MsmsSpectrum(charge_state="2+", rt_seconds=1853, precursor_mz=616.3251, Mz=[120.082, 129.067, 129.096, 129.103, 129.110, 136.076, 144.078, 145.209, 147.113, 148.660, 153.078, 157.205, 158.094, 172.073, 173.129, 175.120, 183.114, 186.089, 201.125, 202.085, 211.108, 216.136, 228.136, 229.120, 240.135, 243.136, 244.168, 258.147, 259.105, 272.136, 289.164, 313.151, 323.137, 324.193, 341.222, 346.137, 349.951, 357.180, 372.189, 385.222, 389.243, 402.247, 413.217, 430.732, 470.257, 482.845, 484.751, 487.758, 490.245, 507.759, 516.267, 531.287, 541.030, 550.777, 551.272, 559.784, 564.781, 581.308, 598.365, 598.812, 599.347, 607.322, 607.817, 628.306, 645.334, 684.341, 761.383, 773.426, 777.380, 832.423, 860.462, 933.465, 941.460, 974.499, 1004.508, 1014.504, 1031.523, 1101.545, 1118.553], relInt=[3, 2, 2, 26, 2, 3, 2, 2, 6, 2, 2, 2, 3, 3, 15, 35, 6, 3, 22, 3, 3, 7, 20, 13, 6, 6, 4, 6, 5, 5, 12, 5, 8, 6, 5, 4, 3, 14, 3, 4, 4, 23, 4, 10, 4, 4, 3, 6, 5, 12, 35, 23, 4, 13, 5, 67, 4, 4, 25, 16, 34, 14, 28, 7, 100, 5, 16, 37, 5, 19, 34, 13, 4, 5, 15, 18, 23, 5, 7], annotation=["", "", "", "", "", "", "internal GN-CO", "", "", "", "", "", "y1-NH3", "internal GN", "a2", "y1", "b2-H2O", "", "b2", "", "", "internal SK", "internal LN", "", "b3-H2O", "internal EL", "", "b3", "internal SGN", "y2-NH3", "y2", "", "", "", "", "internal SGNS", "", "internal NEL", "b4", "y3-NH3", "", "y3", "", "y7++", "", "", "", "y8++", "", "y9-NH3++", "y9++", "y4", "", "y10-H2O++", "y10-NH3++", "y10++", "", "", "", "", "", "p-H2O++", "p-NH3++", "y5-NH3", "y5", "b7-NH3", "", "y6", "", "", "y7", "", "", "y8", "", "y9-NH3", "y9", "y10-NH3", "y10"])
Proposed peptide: LSGNSKNELNR
Probability correct: 0.99
Molecular formula: C49H86N18O19; Calculated mass: 1230.6317 Da; Source protein: Cadherin-6 (CDH6, P55285); Protein's organism: Homo sapiens; Observed mass: 1230.636 Da

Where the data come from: The analysed material came from Homo sapiens. The technique used to fragment the peptides was HCD.